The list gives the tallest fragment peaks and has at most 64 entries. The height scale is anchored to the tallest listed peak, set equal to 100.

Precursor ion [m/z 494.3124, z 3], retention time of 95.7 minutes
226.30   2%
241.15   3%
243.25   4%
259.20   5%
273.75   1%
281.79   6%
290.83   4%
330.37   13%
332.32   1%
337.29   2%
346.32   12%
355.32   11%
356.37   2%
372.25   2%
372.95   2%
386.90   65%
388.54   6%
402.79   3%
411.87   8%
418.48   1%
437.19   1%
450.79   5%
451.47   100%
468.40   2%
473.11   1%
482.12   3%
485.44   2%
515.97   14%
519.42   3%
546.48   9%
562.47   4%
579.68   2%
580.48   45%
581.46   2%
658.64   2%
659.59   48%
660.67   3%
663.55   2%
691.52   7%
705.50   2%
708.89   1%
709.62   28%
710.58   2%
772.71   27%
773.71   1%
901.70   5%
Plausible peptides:
* [TMTpro]-LQILEEK[TMTpro]: 80%
* [TMTpro]-LQLLEEK[TMTpro]: 15%
These differ only by I and L, which have the same mass.
Measured neutral mass: 1479.915 Da
Ions assigned for the first candidate: 451.47 y1, 580.48 y2, 290.83 y2++, 709.62 y3, 355.32 y3++, 411.87 y4++, 546.48 b2, 659.59 b3, 330.37 b3++, 772.71 b4, 386.90 b4++, 901.70 b5, 515.97 b6++, 562.47 y2-H2O, 691.52 y3-H2O, 581.46 y2 M+1, 660.67 b3 M+1, 710.58 y3 M+1, 773.71 b4 M+1

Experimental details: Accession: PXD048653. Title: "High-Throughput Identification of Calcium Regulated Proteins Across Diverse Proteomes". The biological material was derived from Homo sapiens. Proteome integral solubility alteration (PISA) thermal stability assays were used to find proteins whose thermostability changes with calcium, across human cell lysate, yeast lysate and mouse mitochondria. In these runs, HEK293T lysates treated with EGTA, calcium, magnesium or calcium plus magnesium were heated over a 42-62 °C gradient, and the soluble fractions were TMTpro-multiplexed and fractionated. Sample details: strain: HEK293T; material: cell lysate, soluble fraction after heating; treatment: thermal gradient 42-62 °C (PISA). Proteolysis: trypsin. Spectra from Orbitrap Eclipse, fragmentation method CID. Low-resolution MS/MS; allow 0.5 m/z on fragment masses.